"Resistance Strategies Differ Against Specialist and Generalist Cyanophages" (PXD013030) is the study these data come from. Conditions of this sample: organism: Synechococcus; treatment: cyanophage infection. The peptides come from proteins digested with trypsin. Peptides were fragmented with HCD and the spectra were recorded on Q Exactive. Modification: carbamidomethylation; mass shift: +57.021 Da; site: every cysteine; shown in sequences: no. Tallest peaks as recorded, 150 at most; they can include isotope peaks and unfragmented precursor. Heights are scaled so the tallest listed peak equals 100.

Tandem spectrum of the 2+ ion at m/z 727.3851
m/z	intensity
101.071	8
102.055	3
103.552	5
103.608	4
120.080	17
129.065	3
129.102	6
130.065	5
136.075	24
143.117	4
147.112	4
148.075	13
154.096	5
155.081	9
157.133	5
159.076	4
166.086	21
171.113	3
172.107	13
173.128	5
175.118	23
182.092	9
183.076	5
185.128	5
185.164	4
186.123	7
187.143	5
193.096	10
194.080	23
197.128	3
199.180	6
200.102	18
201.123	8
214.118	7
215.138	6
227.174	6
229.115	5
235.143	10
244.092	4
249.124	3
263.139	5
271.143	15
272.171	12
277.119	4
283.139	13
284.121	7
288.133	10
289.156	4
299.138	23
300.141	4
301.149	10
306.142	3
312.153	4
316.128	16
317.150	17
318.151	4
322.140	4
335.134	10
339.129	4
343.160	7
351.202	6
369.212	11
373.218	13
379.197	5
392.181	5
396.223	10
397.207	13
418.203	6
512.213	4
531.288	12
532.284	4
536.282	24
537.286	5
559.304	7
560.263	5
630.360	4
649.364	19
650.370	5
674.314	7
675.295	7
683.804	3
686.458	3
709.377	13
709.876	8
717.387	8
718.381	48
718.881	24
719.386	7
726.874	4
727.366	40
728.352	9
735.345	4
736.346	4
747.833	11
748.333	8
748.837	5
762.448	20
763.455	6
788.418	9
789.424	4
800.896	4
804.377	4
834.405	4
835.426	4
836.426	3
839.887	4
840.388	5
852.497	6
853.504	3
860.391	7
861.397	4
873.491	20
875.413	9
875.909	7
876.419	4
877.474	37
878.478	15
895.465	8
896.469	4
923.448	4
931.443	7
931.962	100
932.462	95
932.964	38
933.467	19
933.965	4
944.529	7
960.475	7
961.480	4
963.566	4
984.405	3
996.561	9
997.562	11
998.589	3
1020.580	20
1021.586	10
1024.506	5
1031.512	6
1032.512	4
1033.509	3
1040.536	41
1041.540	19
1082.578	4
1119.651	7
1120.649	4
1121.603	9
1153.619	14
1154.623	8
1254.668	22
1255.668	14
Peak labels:
101.071  a1
136.075  Y immonium
172.107  a2
175.118  y1
182.092  b2-H2O
183.076  b2-NH3
200.102  b2
272.171  y2
283.139  b3-H2O
284.121  b3-NH3
301.149  b3
373.218  y3
392.181  internal LYD
396.223  b4-H2O
397.207  b4-NH3
536.282  y4
537.286  y4 iso1
649.364  y5
650.370  y5 iso1
674.314  b6-H2O
675.295  b6-NH3
718.381  precursor-H2O(2+)
718.881  precursor-H2O(2+) iso1
719.386  precursor-H2O(2+) iso2
762.448  y6
763.455  y6 iso1
877.474  y7
878.478  y7 iso1
1040.536  y8
1041.540  y8 iso1
1153.619  y9
1154.623  y9 iso1
1254.668  y10
1255.668  y10 iso1
Proposed sequence: QATLYDLIYTPR
Est. probability: 99%
Mods: none; Formula: C67H104N16O20; Monoisotopic mass: 1452.7613 Da; Bonds covered: 10 of 11; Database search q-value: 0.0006; Observed mass: 1452.756 Da; Residues whose order the peaks leave open: Q1-A2